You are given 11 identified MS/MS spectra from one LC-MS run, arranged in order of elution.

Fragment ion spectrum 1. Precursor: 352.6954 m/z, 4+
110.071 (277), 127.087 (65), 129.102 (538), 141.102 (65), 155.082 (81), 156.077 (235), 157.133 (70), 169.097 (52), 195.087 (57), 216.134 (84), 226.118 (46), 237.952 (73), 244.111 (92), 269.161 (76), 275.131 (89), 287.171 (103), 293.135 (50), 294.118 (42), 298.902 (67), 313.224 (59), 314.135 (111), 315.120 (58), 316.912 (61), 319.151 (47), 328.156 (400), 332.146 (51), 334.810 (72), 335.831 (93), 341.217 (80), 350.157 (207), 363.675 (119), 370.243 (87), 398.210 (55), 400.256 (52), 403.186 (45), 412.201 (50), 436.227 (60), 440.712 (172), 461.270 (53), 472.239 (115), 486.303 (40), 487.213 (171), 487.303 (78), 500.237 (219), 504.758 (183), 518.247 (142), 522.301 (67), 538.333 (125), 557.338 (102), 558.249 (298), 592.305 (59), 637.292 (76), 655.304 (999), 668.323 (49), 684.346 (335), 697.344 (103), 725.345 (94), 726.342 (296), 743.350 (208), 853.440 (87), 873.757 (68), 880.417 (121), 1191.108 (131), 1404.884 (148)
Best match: SKALKGPAPAHGHH (secure)
PTMs: none
Precursor mass error: -0.4 ppm
Neutral mass: 1406.752 Da
Residues whose order the peaks leave open: S1-K2
Ion assignments:
- 110.07: imm H
- 127.09: int(GP-CO)
- 141.10: int(PA-CO)
- 155.08: int(GP)
- 156.08: y(1)
- 169.10: int(PA)
- 195.09: int(HG)
- 216.13: b(2)
- 226.12: int(GPA)
- 244.11: y(4)++
- 269.16: b(3)-H2O
- 287.17: b(3)
- 293.14: y(2)
- 313.22: int(KAL)
- 328.16: y(6)++
- 332.15: y(3)-H2O
- 350.16: y(3)
- 363.68: y(7)++
- 370.24: int(ALKG)
- 400.26: b(4)
- 403.19: int(AHGH)
- 412.20: y(8)++
- 440.71: y(9)++
- 487.21: y(4)
- 500.24: int(PAHGH)
- 504.76: y(10)++
- 558.25: y(5)
- 655.30: y(6)
- 726.34: y(7)
- 880.42: y(9)

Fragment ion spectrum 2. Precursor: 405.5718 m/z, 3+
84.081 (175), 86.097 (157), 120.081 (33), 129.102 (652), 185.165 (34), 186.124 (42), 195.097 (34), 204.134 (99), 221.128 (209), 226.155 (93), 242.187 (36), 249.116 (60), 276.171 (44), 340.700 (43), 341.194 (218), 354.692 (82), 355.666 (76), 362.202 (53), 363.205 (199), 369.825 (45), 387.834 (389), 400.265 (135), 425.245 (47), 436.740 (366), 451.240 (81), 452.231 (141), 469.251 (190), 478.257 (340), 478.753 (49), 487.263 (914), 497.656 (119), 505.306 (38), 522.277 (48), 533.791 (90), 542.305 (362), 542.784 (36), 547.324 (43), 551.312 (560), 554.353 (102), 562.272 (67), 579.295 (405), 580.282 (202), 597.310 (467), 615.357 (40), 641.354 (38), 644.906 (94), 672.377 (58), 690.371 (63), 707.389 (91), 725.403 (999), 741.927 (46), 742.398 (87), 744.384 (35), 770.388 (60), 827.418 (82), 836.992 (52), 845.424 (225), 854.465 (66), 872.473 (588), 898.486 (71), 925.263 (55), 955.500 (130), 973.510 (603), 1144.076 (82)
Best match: IKTFKQQHGK (secure)
PTMs: none
Precursor mass error: +0.4 ppm
Neutral mass: 1213.694 Da
Residues whose order the peaks leave open: G9-K10
Ion assignments:
- 84.08: imm K-NH3
- 86.10: imm L/I
- 120.08: imm F
- 129.10: y(1)-H2O
- 186.12: y(2)-H2O
- 204.13: y(2)
- 242.19: b(2)
- 276.17: int(FK)
- 341.19: y(3)
- 354.69: y(6)-NH3++
- 363.21: y(6)++
- 436.74: y(7)++
- 451.24: y(4)-H2O
- 469.25: y(4)
- 478.26: y(8)-H2O++
- 478.75: y(8)-NH3++
- 487.26: y(8)++
- 522.28: int(KQQH)
- 542.31: y(9)-H2O++
- 551.31: y(9)++
- 580.28: y(5)-NH3
- 597.31: y(5)
- 725.40: y(6)
- 872.47: y(7)

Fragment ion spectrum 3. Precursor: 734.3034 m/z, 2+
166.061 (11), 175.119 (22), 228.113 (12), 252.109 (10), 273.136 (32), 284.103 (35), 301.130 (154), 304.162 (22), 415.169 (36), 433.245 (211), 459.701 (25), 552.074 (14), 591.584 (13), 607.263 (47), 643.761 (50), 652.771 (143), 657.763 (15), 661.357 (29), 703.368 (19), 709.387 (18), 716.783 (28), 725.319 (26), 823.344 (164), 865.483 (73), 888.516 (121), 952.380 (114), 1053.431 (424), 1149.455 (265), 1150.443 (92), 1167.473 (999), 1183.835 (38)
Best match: YHNTESESSEER (secure)
PTMs: none
Precursor mass error: +0.9 ppm
Neutral mass: 1466.592 Da
Residues whose order the peaks leave open: S6-E7, S8-E10
Ion assignments:
- 175.12: y(1)
- 252.11: int(HN)
- 273.14: a(2)
- 301.13: b(2)
- 304.16: y(2)
- 415.17: b(3)
- 607.26: y(5)
- 643.76: y(11)-H2O++
- 652.77: y(11)++
- 823.34: y(7)
- 952.38: y(8)
- 1053.43: y(9)
- 1149.46: y(10)-H2O
- 1150.44: y(10)-NH3
- 1167.47: y(10)

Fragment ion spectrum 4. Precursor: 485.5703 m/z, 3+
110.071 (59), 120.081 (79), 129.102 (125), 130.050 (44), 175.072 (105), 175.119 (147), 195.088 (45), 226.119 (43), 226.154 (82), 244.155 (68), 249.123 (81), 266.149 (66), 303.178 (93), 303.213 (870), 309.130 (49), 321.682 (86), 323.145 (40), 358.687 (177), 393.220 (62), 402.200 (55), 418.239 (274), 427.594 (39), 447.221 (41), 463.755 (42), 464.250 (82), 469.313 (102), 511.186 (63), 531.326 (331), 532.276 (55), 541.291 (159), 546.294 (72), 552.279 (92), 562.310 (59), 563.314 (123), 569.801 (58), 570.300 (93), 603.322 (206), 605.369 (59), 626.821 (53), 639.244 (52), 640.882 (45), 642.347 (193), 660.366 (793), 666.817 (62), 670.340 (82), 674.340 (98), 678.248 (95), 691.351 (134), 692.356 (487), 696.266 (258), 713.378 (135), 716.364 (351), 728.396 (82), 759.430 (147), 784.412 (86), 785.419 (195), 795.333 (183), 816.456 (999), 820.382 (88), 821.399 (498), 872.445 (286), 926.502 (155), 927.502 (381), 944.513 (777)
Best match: DSNGHQGVELDKR (secure)
PTMs: none
Precursor mass error: -1.3 ppm
Neutral mass: 1453.689 Da
Residues whose order the peaks leave open: none
Ion assignments:
- 110.07: imm H
- 175.07: a(2)
- 175.12: y(1)
- 195.09: int(GH)
- 303.21: y(2)
- 309.13: int(NGH)
- 321.68: y(5)-H2O++
- 323.15: int(GHQ)
- 418.24: y(3)
- 463.76: y(8)-H2O++
- 464.25: y(8)-NH3++
- 511.19: b(5)
- 531.33: y(4)
- 532.28: y(9)-H2O++
- 541.29: y(9)++
- 569.80: y(10)++
- 626.82: y(11)++
- 639.24: b(6)
- 642.35: y(5)-H2O
- 660.37: y(5)
- 670.34: y(12)++
- 678.25: b(7)-H2O
- 696.27: b(7)
- 759.43: y(6)
- 795.33: b(8)
- 816.46: y(7)
- 926.50: y(8)-H2O
- 927.50: y(8)-NH3
- 944.51: y(8)

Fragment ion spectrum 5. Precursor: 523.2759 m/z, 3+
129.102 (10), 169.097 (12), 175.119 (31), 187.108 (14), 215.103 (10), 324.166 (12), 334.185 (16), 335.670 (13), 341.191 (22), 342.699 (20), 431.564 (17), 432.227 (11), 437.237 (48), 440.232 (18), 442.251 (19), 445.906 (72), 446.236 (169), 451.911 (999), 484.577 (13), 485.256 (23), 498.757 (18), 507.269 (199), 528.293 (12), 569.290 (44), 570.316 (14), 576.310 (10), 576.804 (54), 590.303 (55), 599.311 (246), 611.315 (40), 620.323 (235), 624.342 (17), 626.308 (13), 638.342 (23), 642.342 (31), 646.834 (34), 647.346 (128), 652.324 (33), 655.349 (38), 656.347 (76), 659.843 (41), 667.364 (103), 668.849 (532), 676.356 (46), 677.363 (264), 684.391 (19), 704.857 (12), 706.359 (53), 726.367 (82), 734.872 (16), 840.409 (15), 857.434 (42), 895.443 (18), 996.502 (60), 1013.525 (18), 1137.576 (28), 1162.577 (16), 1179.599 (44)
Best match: VDPSRPMTPQQRR (probable)
PTMs: none
Precursor mass error: +0.6 ppm
Neutral mass: 1566.806 Da
Residues whose order the peaks leave open: P3-R5, P6-T8, P9-R12
Ion assignments:
- 175.12: y(1)
- 187.11: a(2)
- 215.10: b(2)
- 334.19: y(5)-NH3++
- 341.19: int(PSR)
- 342.70: y(5)++
- 442.25: y(3)-NH3
- 451.91: y(11)+++
- 498.76: y(8)-NH3++
- 507.27: y(8)++
- 569.29: int(PSRPM)
- 570.32: y(4)-NH3
- 576.31: y(9)-H2O++
- 576.80: y(9)-NH3++
- 620.32: y(10)-NH3++
- 667.36: y(5)-NH3
- 668.85: y(11)-NH3++
- 677.36: y(11)++
- 684.39: y(5)
- 726.37: y(12)-NH3++
- 734.87: y(12)++
- 996.50: y(8)-NH3
- 1013.53: y(8)

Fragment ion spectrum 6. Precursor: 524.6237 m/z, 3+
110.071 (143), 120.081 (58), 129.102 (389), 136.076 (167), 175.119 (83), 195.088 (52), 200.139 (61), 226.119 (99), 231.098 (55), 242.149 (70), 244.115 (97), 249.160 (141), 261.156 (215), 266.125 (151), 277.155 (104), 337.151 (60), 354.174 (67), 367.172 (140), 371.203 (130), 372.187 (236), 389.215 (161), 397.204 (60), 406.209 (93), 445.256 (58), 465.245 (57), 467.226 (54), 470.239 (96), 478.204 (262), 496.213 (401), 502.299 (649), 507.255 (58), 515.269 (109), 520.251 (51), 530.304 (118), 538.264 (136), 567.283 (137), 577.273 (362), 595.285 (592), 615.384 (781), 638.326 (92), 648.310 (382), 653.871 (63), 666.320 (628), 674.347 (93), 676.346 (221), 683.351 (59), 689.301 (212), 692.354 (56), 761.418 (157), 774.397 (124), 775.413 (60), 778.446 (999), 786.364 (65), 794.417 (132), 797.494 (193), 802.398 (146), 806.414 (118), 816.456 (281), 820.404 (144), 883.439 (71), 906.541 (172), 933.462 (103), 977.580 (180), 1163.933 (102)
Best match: AGHTEVAKYLLQNK (secure)
PTMs: none
Precursor mass error: +1.6 ppm
Neutral mass: 1570.849 Da
Residues whose order the peaks leave open: A1-H3, N13-K14
Ion assignments:
- 110.07: imm H
- 129.10: y(1)-H2O
- 136.08: imm Y
- 195.09: int(GH)
- 200.14: int(AK)
- 231.10: int(TE)
- 242.15: int(LQ)
- 249.16: int(YL-CO)
- 261.16: y(2)
- 266.13: b(3)
- 277.16: int(YL)
- 367.17: b(4)
- 371.20: y(3)-H2O
- 372.19: y(3)-NH3
- 389.22: y(3)
- 445.26: y(7)-NH3++
- 467.23: int(HTEV)
- 470.24: b(9)-H2O++
- 478.20: b(5)-H2O
- 496.21: b(5)
- 502.30: y(4)
- 577.27: b(6)-H2O
- 595.29: b(6)
- 615.38: y(5)
- 638.33: a(7)
- 648.31: b(7)-H2O
- 653.87: y(11)++
- 666.32: b(7)
- 761.42: y(6)-NH3
- 778.45: y(6)
- 794.42: b(8)
- 906.54: y(7)
- 977.58: y(8)

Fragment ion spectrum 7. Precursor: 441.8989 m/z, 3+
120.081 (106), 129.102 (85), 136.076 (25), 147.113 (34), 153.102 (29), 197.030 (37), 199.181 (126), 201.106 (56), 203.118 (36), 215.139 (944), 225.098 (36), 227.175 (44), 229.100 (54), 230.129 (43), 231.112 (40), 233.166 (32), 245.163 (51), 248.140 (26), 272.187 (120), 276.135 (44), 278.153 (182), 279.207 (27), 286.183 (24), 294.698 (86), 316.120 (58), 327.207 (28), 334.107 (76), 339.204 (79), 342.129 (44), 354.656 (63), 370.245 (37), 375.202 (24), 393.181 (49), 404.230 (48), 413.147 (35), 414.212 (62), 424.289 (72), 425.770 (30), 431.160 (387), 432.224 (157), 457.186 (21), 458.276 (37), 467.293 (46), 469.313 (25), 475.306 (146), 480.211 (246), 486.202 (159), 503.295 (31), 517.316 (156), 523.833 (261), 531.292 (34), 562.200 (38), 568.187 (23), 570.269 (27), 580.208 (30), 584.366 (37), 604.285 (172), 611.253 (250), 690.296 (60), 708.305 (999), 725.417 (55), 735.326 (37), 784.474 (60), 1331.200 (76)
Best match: IKQFVPMSDMK (secure)
PTMs: none
Precursor mass error: +1.7 ppm
Neutral mass: 1322.675 Da
Residues whose order the peaks leave open: I1-Q3
Ion assignments:
- 120.08: imm F
- 129.10: y(1)-H2O
- 147.11: y(1)
- 278.15: y(2)
- 334.11: int(MSD)
- 354.66: y(6)++
- 370.25: b(3)
- 375.20: int(QFV)
- 393.18: y(3)
- 404.23: int(KQF)
- 431.16: int(PMSD)
- 480.21: y(4)
- 503.30: int(KQFV)
- 517.32: b(4)
- 562.20: int(PMSDM)
- 611.25: y(5)
- 690.30: y(6)-H2O
- 708.31: y(6)

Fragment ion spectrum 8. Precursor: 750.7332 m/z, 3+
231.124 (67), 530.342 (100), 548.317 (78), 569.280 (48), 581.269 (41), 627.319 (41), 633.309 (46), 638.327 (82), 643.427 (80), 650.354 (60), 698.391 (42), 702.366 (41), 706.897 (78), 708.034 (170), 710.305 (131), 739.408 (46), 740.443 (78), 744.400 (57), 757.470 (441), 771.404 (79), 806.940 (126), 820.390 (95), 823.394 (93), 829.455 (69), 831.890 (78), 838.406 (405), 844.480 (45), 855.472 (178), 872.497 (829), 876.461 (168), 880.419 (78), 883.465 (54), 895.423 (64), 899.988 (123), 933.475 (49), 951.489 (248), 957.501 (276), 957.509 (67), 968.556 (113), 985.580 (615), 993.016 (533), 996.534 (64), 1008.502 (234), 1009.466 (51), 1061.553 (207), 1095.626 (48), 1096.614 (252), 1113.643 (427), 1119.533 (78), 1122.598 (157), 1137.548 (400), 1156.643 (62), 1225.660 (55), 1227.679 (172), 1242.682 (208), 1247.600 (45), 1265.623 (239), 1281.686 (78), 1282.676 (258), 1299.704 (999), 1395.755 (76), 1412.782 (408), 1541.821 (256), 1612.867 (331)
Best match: KHADSVAELGEQIDNLQRVK (secure)
PTMs: none
Precursor mass error: +0.6 ppm
Neutral mass: 2249.178 Da
Residues whose order the peaks leave open: S5-V6, Q17-K20
Ion assignments:
- 530.34: y(4)
- 548.32: y(9)-H2O++
- 569.28: b(11)++
- 633.31: b(12)++
- 638.33: b(6)
- 643.43: y(5)
- 650.35: y(11)++
- 698.39: y(12)-NH3++
- 706.90: y(12)++
- 708.03: y(19)+++
- 740.44: y(6)-NH3
- 757.47: y(6)
- 806.94: y(14)++
- 820.39: b(8)-H2O
- 838.41: b(8)
- 855.47: y(7)-NH3
- 872.50: y(7)
- 899.99: y(16)++
- 933.48: b(9)-H2O
- 951.49: b(9)
- 957.50: y(17)++
- 968.56: y(8)-NH3
- 985.58: y(8)
- 993.02: y(18)++
- 1008.50: b(10)
- 1061.55: y(19)++
- 1095.63: y(9)-H2O
- 1096.61: y(9)-NH3
- 1113.64: y(9)
- 1119.53: b(11)-H2O
- 1137.55: b(11)
- 1225.66: y(10)-NH3
- 1242.68: y(10)
- 1247.60: b(12)-H2O
- 1265.62: b(12)
- 1281.69: y(11)-H2O
- 1282.68: y(11)-NH3
- 1299.70: y(11)
- 1395.76: y(12)-NH3
- 1412.78: y(12)
- 1541.82: y(13)
- 1612.87: y(14)

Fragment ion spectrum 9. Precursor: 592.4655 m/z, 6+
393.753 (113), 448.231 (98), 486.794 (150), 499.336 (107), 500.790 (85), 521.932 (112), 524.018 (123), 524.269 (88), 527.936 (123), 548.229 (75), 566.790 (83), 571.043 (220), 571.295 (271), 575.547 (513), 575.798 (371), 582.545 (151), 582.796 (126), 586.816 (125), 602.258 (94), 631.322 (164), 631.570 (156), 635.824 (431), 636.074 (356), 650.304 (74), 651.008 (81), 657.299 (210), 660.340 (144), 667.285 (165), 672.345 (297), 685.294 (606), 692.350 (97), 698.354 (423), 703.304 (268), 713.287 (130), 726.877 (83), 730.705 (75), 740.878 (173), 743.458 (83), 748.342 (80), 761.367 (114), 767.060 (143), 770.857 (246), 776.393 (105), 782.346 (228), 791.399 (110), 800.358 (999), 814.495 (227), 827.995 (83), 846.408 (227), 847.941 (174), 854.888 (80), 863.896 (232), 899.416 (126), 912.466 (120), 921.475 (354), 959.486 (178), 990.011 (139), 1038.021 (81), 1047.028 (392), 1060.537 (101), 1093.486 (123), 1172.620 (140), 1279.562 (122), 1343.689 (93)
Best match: IRTKPFAWGDGNHTLFHNPHVNPLPTGYEHP (secure)
PTMs: none
Precursor mass error: +0.1 ppm
Neutral mass: 3548.749 Da
Residues whose order the peaks leave open: I1-K4, P5-F6, G9-D10, G11-N12, V21-L24, G27-P31
Ion assignments:
- 448.23: int(NPHV)
- 499.34: b(4)
- 500.79: b(8)++
- 527.94: b(14)+++
- 586.82: b(10)++
- 602.26: y(5)
- 660.34: b(17)+++
- 672.35: b(12)++
- 685.29: y(6)-H2O
- 698.35: b(18)+++
- 703.30: y(6)
- 730.71: b(19)+++
- 740.88: b(13)++
- 743.46: b(6)
- 776.39: b(20)+++
- 782.35: y(7)-H2O
- 791.40: b(14)++
- 800.36: y(7)
- 814.50: b(7)
- 846.41: y(15)-NH3++
- 847.94: b(15)++
- 912.47: b(16)-H2O++
- 921.48: b(16)++
- 990.01: b(17)++
- 1038.02: b(18)-H2O++
- 1047.03: b(18)++
- 1172.62: b(10)
- 1343.69: b(12)

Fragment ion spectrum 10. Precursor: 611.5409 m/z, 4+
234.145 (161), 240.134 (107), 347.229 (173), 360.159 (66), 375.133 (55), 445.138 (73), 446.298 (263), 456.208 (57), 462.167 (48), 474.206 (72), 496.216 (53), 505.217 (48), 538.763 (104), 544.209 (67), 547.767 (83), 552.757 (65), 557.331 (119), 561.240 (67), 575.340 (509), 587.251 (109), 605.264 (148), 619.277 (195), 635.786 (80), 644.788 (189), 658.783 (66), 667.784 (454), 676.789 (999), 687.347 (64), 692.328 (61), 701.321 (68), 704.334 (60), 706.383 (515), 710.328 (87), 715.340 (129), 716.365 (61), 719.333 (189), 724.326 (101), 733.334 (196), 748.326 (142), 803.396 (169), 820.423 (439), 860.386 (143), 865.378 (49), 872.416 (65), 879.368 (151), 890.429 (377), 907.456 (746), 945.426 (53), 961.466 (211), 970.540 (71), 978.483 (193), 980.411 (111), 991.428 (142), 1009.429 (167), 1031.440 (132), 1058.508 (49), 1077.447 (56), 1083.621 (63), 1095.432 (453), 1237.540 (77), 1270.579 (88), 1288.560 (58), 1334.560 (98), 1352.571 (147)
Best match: EKSEMKM[+15.9949]EIDDLASNMEVISK (secure)
PTMs: oxidation on M7
Precursor mass error: +0.7 ppm
Neutral mass: 2442.134 Da
Residues whose order the peaks leave open: E1-M5, K6-E8, I9-D10, S20-K21
Ion assignments:
- 234.15: y(2)
- 240.13: b(2)-H2O
- 347.23: y(3)
- 360.16: int(MEV)
- 375.13: int(NME)
- 446.30: y(4)
- 456.21: b(4)-H2O
- 462.17: int(SNME)
- 496.22: b(8)-H2O++
- 505.22: b(8)++
- 552.76: b(9)-H2O++
- 557.33: y(5)-H2O
- 575.34: y(5)
- 587.25: b(5)-H2O
- 605.26: b(5)
- 619.28: b(10)++
- 667.78: b(11)-H2O++
- 676.79: b(11)++
- 706.38: y(6)
- 715.34: b(6)-H2O
- 724.33: b(12)-H2O++
- 733.33: b(12)++
- 803.40: y(7)-NH3
- 820.42: y(7)
- 860.39: b(15)-H2O++
- 890.43: y(8)-NH3
- 907.46: y(8)
- 961.47: y(9)-NH3
- 978.48: y(9)
- 991.43: b(8)-H2O
- 1009.43: b(8)
- 1237.54: b(10)
- 1334.56: b(11)-H2O
- 1352.57: b(11)

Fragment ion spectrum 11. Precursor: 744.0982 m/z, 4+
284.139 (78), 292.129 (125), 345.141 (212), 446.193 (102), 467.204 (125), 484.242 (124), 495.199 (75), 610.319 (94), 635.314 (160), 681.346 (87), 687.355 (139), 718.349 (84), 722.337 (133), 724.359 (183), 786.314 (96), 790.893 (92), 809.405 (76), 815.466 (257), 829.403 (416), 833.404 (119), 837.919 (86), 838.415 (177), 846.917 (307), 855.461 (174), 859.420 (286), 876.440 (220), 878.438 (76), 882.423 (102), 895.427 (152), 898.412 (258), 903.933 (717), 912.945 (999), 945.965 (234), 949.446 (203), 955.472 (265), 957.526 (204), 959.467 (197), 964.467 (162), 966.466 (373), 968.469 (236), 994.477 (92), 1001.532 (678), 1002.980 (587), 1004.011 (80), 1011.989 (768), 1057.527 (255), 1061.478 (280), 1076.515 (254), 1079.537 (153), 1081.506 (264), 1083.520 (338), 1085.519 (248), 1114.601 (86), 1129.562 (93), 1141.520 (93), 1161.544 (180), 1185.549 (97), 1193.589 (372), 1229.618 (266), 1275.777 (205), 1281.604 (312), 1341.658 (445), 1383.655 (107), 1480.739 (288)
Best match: GDGPWYQFPTPEKEFIDHSPKATPDN (probable)
PTMs: none
Precursor mass error: +0.7 ppm
Neutral mass: 2972.364 Da
Residues whose order the peaks leave open: G1-Q7, P9-T10, P11-E14, F15-I16, S19-A22, P24-N26
Ion assignments:
- 284.14: int(PW)
- 292.13: int(YQ)
- 345.14: y(3)
- 446.19: y(4)
- 484.24: int(PEKE)
- 495.20: b(5)-H2O
- 610.32: int(PKATPD)
- 724.36: y(7)-H2O
- 786.31: b(7)-H2O
- 790.89: y(14)-H2O++
- 829.40: y(8)
- 903.93: y(16)-H2O++
- 912.95: y(16)++
- 949.45: y(9)-NH3
- 966.47: y(9)
- 1002.98: y(18)-H2O++
- 1011.99: y(18)++
- 1076.52: y(19)-H2O++
- 1081.51: y(10)
- 1085.52: y(19)++
- 1341.66: y(12)

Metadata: Species: Mus musculus. This study follows the proteome of the mouse mandible (dentary) through post-mortem time to see which cellular pathways persist or change after death. Dentaries from adult male mice kept at 21 °C after death were collected at 1, 3, 6, 24, 96, 168 and 720 h post-mortem, with three or four dentaries per time point, and compared by label-free spectral counting. The sample: strain: CBB6F1; material: mandible (dentary); genotype: wild type; treatment: post-mortem at 21 °C; time: 24 h post-mortem. Digest: trypsin. Acquired on Q Exactive.